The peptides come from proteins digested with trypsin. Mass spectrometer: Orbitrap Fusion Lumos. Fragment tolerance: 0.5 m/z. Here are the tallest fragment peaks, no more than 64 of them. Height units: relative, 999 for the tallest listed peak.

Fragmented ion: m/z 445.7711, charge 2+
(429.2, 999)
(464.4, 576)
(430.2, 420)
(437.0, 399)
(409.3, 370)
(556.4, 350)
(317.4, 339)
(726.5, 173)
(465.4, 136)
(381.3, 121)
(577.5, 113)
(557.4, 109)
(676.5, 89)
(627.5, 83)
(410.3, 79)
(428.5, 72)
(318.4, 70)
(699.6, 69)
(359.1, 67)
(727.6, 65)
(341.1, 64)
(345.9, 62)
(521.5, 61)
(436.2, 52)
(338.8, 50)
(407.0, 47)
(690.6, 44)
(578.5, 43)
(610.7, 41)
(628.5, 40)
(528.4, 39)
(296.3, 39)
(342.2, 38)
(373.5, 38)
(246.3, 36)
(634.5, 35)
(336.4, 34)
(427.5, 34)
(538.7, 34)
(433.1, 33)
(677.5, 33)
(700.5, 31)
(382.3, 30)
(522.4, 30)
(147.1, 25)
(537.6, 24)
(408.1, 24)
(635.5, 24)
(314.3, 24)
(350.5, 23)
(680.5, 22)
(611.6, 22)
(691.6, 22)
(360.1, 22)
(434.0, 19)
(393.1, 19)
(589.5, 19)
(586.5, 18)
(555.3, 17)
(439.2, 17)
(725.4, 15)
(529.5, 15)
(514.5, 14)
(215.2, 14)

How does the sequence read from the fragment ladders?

The neutral mass is 889.528 Da for the 2+ precursor at m/z 445.7711.

Here is the y series, read from the C-terminus and starting from water plus a proton (19.018):
y1 147.1: +128.1 = K/Q
y2 246.3: +99.2 = V
y3 317.4: +71.1 = A
y4 464.4: +147.0 = F
y5 577.5: +113.1 = L/I
y6 690.6: +113.1 = L/I
Taking the last y ion from MH+ leaves 199.9 = a gap that could be A + E, or C + P, or L/I + S, or T + V

Reading the b ions from the N-terminus, with a proton (1.007) as the start:
b? 314.3: +313.3 = residues not identified by this step
b? 427.5: +113.2 = L/I

From these steps alone: <gap 199.9>LLFAV(K/Q). I and L are not distinguished.

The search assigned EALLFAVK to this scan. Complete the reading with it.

The gap of 199.9 is EA, calculated 200.080.
Total: 889.527 Da calculated, 889.528 Da from the precursor.

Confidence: secure, 99%
Ion assignments:
- y1, 147.1
- y2, 246.3
- y3, 317.4
- y4, 464.4
- y5, 577.5
- y6, 690.6
- y7++, 381.3
- b3, 314.3
- b4, 427.5
- b3-H2O, 296.3
- b4-H2O, 409.3
- b5-H2O, 556.4
- b6-H2O, 627.5
- b7-H2O, 726.5
- prec-H2O++, 437.0
- b4-H2O iso1, 410.3
- y4 iso1, 465.4
- b5-H2O iso1, 557.4
- y5 iso1, 578.5
- b6-H2O iso1, 628.5
- y6 iso1, 691.6
- b7-H2O iso1, 727.6